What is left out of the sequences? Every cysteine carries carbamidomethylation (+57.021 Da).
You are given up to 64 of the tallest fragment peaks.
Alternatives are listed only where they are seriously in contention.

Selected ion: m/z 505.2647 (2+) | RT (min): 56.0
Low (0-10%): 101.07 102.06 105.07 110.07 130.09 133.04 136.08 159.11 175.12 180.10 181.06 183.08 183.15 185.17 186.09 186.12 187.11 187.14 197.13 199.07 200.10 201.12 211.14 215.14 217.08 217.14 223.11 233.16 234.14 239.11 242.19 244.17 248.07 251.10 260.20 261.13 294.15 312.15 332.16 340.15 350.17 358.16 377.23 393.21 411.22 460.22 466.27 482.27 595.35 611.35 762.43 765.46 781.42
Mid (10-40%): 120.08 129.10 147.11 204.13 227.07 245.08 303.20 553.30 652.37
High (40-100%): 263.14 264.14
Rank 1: EDITLQYK
Confidence: probable
Calculated monoisotopic mass: 1008.5128 Da; Backbone bonds with an ion: 3 of 7; Protein: Protein-glutamine gamma-glutamyltransferase 4 (Tgm4, A0A0R4J071); Location: 419-426; Taxon: Mus musculus; Order not shown by the fragments: E1-D2, T4-Y7
Marked peaks:
y1-H2O 129.10
b2 245.08
y1 147.11
y5 652.37
b2-H2O 227.07
Imm-Y 136.08
a1 102.06
y1-NH3 130.09
a2 217.08
b3-H2O 340.15
b3 358.16
y6 765.46
Imm-Q 101.07

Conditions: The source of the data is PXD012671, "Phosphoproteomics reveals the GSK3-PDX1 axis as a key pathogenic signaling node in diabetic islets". The study covers Homo sapiens and Mus musculus. Sample conditions: material: pancreatic islets. Proteolytic enzyme: trypsin. Measured on Q Exactive (HCD).